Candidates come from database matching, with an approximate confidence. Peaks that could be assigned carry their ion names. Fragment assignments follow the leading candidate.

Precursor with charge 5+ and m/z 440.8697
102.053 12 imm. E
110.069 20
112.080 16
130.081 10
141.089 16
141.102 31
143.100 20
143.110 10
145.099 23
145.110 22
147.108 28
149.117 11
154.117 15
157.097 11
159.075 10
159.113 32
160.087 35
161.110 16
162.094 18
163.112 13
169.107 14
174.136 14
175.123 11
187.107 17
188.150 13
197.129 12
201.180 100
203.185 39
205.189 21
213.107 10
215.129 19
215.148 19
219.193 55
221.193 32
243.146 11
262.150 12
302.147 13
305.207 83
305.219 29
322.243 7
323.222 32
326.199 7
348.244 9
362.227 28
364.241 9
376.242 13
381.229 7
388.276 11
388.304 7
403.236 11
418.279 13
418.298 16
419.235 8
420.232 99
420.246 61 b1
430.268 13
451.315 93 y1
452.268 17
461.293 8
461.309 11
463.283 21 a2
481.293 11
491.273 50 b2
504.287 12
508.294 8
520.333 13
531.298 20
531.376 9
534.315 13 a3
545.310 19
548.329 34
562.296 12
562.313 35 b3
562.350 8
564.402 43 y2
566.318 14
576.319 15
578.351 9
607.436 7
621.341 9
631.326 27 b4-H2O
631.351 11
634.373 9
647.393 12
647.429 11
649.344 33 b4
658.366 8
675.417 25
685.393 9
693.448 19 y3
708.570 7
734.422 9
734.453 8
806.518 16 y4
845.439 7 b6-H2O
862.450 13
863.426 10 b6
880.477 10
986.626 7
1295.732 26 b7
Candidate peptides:
#1 (+304.21)-DAASVDK(+304.21)VLELK(+304.21): 99%
Modified residues: an iTRAQ 8-plex tag on the N-terminus, an iTRAQ 8-plex tag on K7 and an iTRAQ 8-plex tag on K12
Precursor error: -5.5 ppm
Explained intensity: 23%
Taxon: Mus musculus
Observed mass: 2199.312 Da
Stretches of unproven order: V5-D6

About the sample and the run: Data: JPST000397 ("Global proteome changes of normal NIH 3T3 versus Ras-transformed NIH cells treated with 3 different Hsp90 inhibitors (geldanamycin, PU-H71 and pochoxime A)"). Source organism: Mus musculus. Experimental condition: material: cultured fibroblast cells; time: 24 h treatment; medium: DMEM with 10% fetal bovine serum; mixed in run: normal NIH-3T3 and Ras-transformed NIH-3T3 cells treated with vehicle (DMSO), geldanamycin, PU-H71 or pochoxime A. The digestion used trypsin. What were the spectra measured on? TripleTOF 5600.